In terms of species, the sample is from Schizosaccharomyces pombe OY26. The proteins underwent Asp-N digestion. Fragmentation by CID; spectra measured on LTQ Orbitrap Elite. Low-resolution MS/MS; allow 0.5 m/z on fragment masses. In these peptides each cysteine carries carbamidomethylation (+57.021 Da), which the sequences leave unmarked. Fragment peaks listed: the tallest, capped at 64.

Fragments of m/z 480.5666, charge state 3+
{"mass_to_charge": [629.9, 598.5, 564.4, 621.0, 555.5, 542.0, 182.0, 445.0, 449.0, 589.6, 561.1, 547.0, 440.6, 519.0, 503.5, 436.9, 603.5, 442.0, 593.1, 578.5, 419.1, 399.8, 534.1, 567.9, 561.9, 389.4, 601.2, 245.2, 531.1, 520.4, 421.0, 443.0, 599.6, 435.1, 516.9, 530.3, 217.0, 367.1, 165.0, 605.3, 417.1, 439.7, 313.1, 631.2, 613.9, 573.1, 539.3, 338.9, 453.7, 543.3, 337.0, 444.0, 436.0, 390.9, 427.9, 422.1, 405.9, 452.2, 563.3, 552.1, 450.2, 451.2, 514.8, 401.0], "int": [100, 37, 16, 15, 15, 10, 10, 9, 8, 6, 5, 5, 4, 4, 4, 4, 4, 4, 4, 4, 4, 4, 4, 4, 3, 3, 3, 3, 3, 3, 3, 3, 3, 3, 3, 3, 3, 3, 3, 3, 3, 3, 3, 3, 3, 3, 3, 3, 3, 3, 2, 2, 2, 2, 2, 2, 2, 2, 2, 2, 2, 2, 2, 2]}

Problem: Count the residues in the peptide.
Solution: Its length is 12 residues.

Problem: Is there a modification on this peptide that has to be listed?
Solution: No reportable modification.

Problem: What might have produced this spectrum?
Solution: DKNNEKITPSMY, 98%

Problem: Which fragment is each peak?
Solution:
629.9 → b11++
598.5 → y10++ or y5
564.4 → b10++
555.5 → b10-H2O++
542.0 → y9++
182.0 → y1
601.2 → b5
313.1 → y2